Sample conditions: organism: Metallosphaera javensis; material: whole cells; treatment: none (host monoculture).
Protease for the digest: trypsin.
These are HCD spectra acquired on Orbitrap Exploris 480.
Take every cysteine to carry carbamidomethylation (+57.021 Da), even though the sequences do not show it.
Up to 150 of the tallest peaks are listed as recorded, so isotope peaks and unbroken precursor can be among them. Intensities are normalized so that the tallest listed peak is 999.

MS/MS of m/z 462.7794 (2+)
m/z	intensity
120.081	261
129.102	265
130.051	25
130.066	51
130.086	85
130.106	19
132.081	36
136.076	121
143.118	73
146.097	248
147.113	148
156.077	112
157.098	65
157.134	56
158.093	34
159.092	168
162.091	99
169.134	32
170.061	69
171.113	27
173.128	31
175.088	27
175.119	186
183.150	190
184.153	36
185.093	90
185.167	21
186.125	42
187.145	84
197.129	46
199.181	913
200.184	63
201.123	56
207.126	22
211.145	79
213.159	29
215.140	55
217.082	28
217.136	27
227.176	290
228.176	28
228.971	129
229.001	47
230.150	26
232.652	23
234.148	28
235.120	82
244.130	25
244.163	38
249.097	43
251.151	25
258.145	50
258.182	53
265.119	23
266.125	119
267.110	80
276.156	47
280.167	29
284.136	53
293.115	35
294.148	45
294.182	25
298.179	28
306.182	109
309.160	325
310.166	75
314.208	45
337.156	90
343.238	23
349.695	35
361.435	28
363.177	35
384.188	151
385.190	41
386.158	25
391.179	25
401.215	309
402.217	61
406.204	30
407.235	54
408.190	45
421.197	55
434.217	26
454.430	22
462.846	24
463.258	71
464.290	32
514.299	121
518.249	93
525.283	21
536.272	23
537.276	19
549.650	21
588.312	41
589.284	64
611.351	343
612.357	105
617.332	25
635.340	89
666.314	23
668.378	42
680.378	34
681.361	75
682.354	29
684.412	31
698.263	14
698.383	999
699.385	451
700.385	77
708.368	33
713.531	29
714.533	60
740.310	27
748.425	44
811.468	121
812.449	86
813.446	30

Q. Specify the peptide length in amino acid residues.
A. The peptide is 8 residues long.

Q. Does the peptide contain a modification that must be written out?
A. No reportable modification.

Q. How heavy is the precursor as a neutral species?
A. 923.544 Da, the result of (m/z minus 1.00728) times 2.

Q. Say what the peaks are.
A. [(175.119, "y1 +R"), (401.215, "y3 +PE"), (514.299, "y4 +L"), (611.351, "y5 +P"), (306.182, "y5^2"), (698.383, "y6 +S"), (349.695, "y6^2"), (811.468, "y7 +I"), (227.176, "b2 +II"), (314.208, "b3 +S"), (158.093, "y1-NH3"), (384.188, "y3-NH3"), (680.378, "y6-H2O"), (681.361, "y6-NH3"), (199.181, "a2"), (157.098, "SP-CO internal"), (173.128, "IS-CO internal"), (183.150, "PL-CO internal"), (185.093, "SP internal"), (201.123, "IS internal"), (211.145, "PL internal"), (280.167, "ISP-H2O internal"), (298.179, "ISP internal"), (184.153, "PL-CO internal isotope"), (200.184, "a2 isotope"), (228.176, "b2 isotope"), (385.190, "y3-NH3 isotope"), (402.217, "y3 isotope"), (612.357, "y5 isotope"), (699.385, "y6 isotope"), (700.385, "y6 2nd isotope")]

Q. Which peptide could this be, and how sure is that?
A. IISPLPER (confidence 99%)

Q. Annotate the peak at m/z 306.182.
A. The peak at m/z 306.182 is y5^2: the last 5 residues (PLPER), charge 2+.

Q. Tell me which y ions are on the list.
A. y1, y3, y4, y5, y6 and y7.